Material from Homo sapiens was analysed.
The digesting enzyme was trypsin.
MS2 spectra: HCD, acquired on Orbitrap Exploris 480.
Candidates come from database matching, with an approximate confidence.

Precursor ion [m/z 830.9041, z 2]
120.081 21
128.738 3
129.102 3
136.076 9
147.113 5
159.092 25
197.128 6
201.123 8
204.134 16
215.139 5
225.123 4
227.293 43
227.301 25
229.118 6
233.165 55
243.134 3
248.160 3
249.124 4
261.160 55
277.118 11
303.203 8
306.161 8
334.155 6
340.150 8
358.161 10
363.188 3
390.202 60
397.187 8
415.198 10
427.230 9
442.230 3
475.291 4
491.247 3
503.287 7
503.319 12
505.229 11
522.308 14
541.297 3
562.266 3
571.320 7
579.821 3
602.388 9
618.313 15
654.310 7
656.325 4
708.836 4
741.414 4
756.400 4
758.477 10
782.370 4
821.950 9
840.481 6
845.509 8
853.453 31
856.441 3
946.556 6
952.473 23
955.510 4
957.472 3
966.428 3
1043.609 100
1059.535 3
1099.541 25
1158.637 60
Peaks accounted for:
147.113  y1
248.160  y2
363.188  y3
491.247  y4
654.310  y5
782.370  y6
952.473  y8
1099.541  y9
229.118  b2
415.198  b3
562.266  b4
129.102  y1-H2O
397.187  b3-H2O
201.123  a2
120.081  Imm-F
136.076  Imm-Y
159.092  Imm-W
Top candidate: EVWFFGLQYQDTK 98%
Chemical formula: C80H109N17O22 | Theoretical neutral mass: 1659.7933 Da | Precursor mass error: +0.2 ppm | Cleavages seen: 10 of 12 | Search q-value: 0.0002 | Protein match: Moesin (MSN, P26038) | Position in protein: 41-53 | Residues the ladder does not order: E1-V2, G6-L7
Probable second peptide in the scan: LFEIDPTSGVVSLVGK, 2+, precursor 830.96. Ions: y2 204.134, b2 261.160, y3 303.203, b3 390.202, b4 503.287, y5 503.319, y6 602.388, b5 618.313, y8 758.477, y9 845.509, y10 946.556, y11 1043.609, b10 1059.535, y12 1158.637